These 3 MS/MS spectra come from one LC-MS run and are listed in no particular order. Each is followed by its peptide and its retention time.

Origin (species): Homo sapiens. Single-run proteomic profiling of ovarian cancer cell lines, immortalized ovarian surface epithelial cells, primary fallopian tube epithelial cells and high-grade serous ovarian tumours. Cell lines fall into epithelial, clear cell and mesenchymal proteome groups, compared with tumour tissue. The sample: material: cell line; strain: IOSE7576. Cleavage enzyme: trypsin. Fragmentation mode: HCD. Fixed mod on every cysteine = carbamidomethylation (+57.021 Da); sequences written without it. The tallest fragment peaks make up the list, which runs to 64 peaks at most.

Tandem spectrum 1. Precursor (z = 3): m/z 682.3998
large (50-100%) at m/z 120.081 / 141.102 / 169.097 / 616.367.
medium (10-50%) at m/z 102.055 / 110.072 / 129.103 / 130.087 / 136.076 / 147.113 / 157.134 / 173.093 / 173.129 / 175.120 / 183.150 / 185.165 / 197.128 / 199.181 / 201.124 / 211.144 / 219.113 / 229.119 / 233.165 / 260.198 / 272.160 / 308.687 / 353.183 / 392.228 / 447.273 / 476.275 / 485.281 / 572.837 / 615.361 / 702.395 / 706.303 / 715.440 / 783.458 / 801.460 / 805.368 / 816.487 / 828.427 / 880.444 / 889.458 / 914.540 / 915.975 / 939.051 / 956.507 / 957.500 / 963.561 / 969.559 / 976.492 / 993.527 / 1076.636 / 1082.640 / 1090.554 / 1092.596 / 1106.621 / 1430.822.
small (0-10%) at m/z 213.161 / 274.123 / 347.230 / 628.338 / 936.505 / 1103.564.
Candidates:
1. PAPVIHPASVIFTVPATTVK - 99%
Peak identities:
immonium H	110.072
immonium F	120.081
y1-H2O	129.103
y1-NH3	130.087
a2	141.102
y1	147.113
b2	169.097
int. AT	173.093
int. TV-CO	173.129
int. VI-CO	185.165
int. PV	197.128
int. TV	201.124
int. VI	213.161
y6++	308.687
y3	347.230
b8++	392.228
int. PVIH	447.273
b10-H2O++	476.275
b10++	485.281
b6	615.361
y6	616.367
y7	715.440
b8	783.458
y8	816.487
y18++	939.051
y9	963.561
b10	969.559
y10	1076.636
b11	1082.640
y14	1430.822
Eluted at 204.7 min

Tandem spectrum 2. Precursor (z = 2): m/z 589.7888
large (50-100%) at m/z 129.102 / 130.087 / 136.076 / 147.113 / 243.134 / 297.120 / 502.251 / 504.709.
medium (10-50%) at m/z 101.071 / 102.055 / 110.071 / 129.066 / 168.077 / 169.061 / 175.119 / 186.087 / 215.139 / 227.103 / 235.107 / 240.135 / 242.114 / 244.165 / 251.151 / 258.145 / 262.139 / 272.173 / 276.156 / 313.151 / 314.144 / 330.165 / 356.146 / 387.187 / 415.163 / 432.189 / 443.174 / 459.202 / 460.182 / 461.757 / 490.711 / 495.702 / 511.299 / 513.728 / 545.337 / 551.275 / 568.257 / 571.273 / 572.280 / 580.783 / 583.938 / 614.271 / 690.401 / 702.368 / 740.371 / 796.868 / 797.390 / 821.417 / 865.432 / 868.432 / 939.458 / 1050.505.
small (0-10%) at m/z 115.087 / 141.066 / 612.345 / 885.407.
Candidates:
1. QGQYLSPEEK - 99%
Peak identities:
a1	101.071
immonium E	102.055
y1-H2O	129.102
y1-NH3	130.087
immonium Y	136.076
y1	147.113
b2-H2O	168.077
b2-NH3	169.061
b2	186.087
int. PE	227.103
y2-H2O	258.145
y2	276.156
b3-NH3	297.120
b3	314.144
int. PEE	356.146
y3-H2O	387.187
int. SPEE	443.174
b4-H2O	459.202
b4-NH3	460.182
y4	502.251
y5-H2O	571.273
b5-H2O	572.280
parent-H2O++	580.783
y6	702.368
y7	865.432
b8-H2O	885.407
y9	1050.505
Eluted at 54.7 min

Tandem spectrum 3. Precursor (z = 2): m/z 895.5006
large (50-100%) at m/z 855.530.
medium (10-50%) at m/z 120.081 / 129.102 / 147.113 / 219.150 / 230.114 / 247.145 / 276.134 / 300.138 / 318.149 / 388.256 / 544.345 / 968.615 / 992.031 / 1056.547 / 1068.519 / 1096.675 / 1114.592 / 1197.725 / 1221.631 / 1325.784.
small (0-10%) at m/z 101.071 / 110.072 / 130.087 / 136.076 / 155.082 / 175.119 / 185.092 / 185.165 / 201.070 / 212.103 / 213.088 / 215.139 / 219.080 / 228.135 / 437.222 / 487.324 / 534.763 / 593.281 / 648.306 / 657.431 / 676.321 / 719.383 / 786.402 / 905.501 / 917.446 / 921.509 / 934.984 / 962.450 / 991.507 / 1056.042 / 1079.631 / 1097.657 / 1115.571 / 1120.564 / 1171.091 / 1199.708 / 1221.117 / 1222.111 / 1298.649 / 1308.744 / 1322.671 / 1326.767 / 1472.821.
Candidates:
1. MSVFQTQLPTLGVGALK - 99%
Peak identities:
immonium Q	101.071
immonium F	120.081
y1-H2O	129.102
y1-NH3	130.087
y1	147.113
b2-H2O	201.070
int. QT-H2O	212.103
int. TL	215.139
b2	219.080
int. VF-CO	219.150
int. VGA	228.135
int. QT	230.114
int. VF	247.145
int. FQ	276.134
b3-H2O	300.138
b3	318.149
y4	388.256
y5	487.324
y6	544.345
b5	593.281
y7	657.431
y9	855.530
y10	968.615
y11	1096.675
y12	1197.725
y13-NH3	1308.744
y13	1325.784
Eluted at 224.8 min